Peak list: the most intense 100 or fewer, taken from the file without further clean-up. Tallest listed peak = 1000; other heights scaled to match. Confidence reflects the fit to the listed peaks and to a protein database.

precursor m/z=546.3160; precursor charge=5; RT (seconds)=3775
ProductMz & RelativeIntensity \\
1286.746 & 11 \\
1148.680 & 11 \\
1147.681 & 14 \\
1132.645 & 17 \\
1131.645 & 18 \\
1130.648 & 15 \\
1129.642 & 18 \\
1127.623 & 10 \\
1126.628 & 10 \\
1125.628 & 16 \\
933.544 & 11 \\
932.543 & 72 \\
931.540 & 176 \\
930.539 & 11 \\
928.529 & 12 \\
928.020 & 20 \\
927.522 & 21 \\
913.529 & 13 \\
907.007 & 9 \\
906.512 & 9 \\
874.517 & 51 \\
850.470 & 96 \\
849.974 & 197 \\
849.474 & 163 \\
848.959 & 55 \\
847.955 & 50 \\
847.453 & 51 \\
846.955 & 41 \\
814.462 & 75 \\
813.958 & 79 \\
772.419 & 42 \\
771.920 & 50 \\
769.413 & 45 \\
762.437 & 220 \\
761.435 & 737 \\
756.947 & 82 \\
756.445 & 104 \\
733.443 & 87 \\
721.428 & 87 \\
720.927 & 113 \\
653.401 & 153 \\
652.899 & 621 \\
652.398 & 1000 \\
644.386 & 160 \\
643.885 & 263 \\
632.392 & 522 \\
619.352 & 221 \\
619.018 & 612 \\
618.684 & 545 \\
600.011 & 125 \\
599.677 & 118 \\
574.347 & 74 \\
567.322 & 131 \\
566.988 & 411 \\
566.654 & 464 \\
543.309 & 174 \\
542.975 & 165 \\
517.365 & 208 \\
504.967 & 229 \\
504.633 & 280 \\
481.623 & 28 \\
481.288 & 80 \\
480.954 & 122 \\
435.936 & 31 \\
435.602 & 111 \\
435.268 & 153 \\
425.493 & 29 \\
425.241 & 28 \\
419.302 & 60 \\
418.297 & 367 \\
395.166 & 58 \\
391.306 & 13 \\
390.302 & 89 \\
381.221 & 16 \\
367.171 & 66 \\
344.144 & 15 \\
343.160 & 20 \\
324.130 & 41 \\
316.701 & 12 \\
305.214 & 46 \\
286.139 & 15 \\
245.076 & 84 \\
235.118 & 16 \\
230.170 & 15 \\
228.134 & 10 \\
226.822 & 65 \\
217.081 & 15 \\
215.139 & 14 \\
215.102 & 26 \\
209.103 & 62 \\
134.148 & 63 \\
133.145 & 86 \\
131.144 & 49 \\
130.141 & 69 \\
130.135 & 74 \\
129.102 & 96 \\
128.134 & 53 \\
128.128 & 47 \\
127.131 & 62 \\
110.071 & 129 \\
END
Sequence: [+304.2071]-IVDELGVADAHPAGARPFK[+304.2071]R
ID confidence: 0.99
Mods: a TMTpro tag on the N-terminus and a TMTpro tag on K19; Molecular formula: C110[13C]14H201N31[15N]4O33; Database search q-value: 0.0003
Marked peaks: 110.071 immonium H, 127.131 reporter, 128.128 reporter, 128.134 reporter, 130.135 reporter, 130.141 reporter, 131.144 reporter, 133.145 reporter, 134.148 reporter, 209.103 int AH, 215.102 int VD, 217.081 int DE-CO, 228.134 int GVA, 235.118 int HP, 245.076 int DE, 286.139 int VAD, 305.214 cleaved tag, 324.130 int DAH, 343.160 int GVAD, 344.144 int VDE, 390.302 a1, 391.306 a1+i, 395.166 int ADAH, 418.297 b1, 419.302 b1+i, 435.268 y9^3, 435.602 y9^3+i, 435.936 y9^3+2i, 480.954 y10^3, 481.288 y10^3+i, 481.623 y10^3+2i, 504.633 y11^3, 504.967 y11^3+i, 517.365 b2, 542.975 y12^3, 543.309 y12^3+i, 566.654 y13^3, 566.988 y13^3+i, 567.322 y13^3+2i, 599.677 y14^3, 600.011 y14^3+i, 618.684 y15^3, 619.018 y15^3+i, 619.352 y15^3+2i, 632.392 b3, 643.885 y9-NH3^2, 644.386 y9-NH3^2+i, 652.398 y9^2, 652.899 y9^2+i, 653.401 y9^2+2i, 720.927 y10^2, 721.428 y10^2+i, 733.443 a4, 756.445 y11^2, 756.947 y11^2+i, 761.435 b4, 762.437 b4+i, 813.958 y12^2, 814.462 y12^2+i, 849.474 y13^2, 849.974 y13^2+i, 850.470 y13^2+2i, 874.517 b5, 913.529 b6-H2O, 927.522 y15^2, 928.020 y15^2+i, 928.529 y15^2+2i, 931.540 b6, 932.543 b6+i, 933.544 b6+2i

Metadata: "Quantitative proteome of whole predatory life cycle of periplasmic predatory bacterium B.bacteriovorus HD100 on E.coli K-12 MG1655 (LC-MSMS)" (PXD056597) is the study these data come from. Species: Bdellovibrio bacteriovorus HD100. Sample conditions: strain: HD100 and K-12 MG1655; material: cell pellet; genotype: wild type; medium: Ca/HEPES buffer. The digesting enzyme was trypsin. Data were collected on Orbitrap Fusion Lumos.